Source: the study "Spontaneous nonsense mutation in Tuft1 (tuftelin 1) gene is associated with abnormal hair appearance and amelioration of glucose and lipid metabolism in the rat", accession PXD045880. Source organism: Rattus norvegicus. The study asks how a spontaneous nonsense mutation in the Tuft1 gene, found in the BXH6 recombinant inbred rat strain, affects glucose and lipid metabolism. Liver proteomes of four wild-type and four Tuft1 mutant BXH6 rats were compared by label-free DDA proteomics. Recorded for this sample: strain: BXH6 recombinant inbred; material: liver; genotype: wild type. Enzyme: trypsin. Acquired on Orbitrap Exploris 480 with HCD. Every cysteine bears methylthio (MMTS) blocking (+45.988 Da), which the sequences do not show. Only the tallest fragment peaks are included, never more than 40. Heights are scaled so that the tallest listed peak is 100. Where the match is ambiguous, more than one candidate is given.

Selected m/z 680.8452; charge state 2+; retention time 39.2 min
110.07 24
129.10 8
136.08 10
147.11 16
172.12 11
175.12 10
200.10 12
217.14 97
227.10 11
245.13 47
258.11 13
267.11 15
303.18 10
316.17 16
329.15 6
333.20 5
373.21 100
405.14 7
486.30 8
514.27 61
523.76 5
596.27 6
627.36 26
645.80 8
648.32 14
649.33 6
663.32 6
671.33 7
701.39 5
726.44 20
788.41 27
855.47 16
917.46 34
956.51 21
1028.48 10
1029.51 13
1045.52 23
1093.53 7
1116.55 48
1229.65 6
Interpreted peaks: y1 (147.11) | y3 (373.21) | y4 (486.30) | y6 (701.39) | y7 (788.41) | y8 (917.46) | y9 (1045.52) | y10 (1116.55) | y11 (1229.65) | b2 (245.13) | b3 (316.17) | y1-H2O (129.10) | y9-NH3 (1028.48) | a2 (217.14) | internal-AQ (200.10) | internal-PE (227.10) | internal-QE (258.11) | internal-AQE (329.15)
Proposed peptide: MLAQESQSIPEK [99%]
Mods: none
Elemental formula: C57H97N15O21S
Backbone bonds with an ion: 9 of 11
From protein: Apolipoprotein B-100 (Apob, Q7TMA5)
Protein positions: 4067-4078
Organism: Rattus norvegicus
Observed mass: 1359.676 Da
Residues the ladder does not order: Q7-S8, P10-E11